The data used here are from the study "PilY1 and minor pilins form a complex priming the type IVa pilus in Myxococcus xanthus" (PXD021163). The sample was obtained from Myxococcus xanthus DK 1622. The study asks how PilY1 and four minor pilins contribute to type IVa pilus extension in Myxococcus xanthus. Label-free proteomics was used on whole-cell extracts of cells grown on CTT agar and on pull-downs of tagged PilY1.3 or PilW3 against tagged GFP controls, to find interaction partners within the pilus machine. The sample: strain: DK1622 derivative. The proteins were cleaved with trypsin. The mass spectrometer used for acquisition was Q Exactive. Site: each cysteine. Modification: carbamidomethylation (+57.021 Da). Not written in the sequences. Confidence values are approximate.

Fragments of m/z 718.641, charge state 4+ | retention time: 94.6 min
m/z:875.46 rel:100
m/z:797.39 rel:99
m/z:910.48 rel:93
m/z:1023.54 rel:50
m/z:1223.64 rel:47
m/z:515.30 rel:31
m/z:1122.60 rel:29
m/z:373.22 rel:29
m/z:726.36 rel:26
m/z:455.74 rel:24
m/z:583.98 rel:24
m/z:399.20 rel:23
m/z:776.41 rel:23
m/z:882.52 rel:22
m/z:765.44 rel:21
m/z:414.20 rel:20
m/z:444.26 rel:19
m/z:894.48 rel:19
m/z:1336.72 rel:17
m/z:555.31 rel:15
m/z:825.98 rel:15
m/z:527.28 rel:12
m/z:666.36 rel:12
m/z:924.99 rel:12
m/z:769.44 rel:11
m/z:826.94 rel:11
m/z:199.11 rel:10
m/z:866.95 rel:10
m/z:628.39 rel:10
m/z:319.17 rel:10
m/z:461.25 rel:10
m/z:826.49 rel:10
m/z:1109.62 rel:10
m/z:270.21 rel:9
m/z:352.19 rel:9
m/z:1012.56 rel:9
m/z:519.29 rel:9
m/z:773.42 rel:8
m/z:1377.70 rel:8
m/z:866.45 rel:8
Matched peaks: 373.22 [y3 +PTR], 444.26 [y4 +A], 515.30 [y5 +A], 765.44 [y7 +HL], 894.48 [y8 +E], 1122.60 [y10 +VE], 1223.64 [y11 +T], 1336.72 [y12 +L], 776.41 [y14^2 +SQ], 826.94 [y15^2 +T], 875.46 [y16^2 +P], 583.98 [y16^3], 924.99 [y17^2 +V], 726.36 [b7], 797.39 [b8 +A], 399.20 [b8^2], 910.48 [b9 +L], 455.74 [b9^2], 866.45 [y16-H2O^2], 199.11 [int(PT)], 414.20 [int(PTSQ)], 527.28 [int(PTSQL)], 866.95 [y16-H2O^2 iso1]
Possible identities:
1. IHADAFAALLVPTSQLTVEEHLAAPTR, probability 99%
PTMs: none; Molecular formula: C129H207N35O39; Theoretical neutral mass: 2870.5290 Da; Explained intensity: 76%; Cleavages seen: 15 of 26; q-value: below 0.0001; Organism: Myxococcus xanthus; Order not fixed by the main ion series: I1-A7, S14-Q15, V18-E19, H21-L22, P25-R27